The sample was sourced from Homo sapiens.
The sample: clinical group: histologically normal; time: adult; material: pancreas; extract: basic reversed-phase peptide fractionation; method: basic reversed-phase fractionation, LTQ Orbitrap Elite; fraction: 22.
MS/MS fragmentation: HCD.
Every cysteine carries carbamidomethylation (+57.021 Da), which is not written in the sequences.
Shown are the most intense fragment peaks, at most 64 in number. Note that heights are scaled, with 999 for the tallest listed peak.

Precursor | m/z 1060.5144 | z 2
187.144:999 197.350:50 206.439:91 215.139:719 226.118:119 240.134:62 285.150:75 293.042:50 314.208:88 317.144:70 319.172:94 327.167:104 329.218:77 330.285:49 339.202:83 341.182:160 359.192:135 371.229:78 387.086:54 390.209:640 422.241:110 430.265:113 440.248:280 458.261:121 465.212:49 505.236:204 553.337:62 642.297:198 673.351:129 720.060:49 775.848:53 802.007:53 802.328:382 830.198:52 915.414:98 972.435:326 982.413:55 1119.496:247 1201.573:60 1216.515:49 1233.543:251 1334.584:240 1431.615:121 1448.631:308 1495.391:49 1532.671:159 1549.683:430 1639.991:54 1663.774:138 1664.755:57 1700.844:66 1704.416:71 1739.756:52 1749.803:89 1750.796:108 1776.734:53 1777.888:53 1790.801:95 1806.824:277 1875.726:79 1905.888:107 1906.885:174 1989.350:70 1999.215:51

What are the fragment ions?
y3	319.172
y4	390.209
y5	505.236
y6	642.297
y7	802.328
y8	915.414
y9	972.435
y10	1119.496
y11	1233.543
y12	1334.584
y13	1448.631
y14	1549.683
y16	1749.803
y17	1806.824
y18	1905.888
b2	215.139
b3	314.208
b4	371.229
b5	458.261
y11-NH3	1216.515
y13-NH3	1431.615
b5-H2O	440.248
b6-H2O	553.337
a2	187.144
a5	430.265
TNT internal	317.144
GSIT internal	359.192
y16 M+1	1750.796
y18 M+1	1906.885

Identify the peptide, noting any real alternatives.
  TIVGSITNTNFGICHDAGRS: confident, 99%

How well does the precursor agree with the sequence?
Theoretical m/z 1060.5131; mass error +1.2 ppm.

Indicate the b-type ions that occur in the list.
b2, b3, b4 and b5.

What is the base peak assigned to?
Ion a2 is the peak at m/z 187.144: the first 2 residues (TI), charge 1+, minus CO.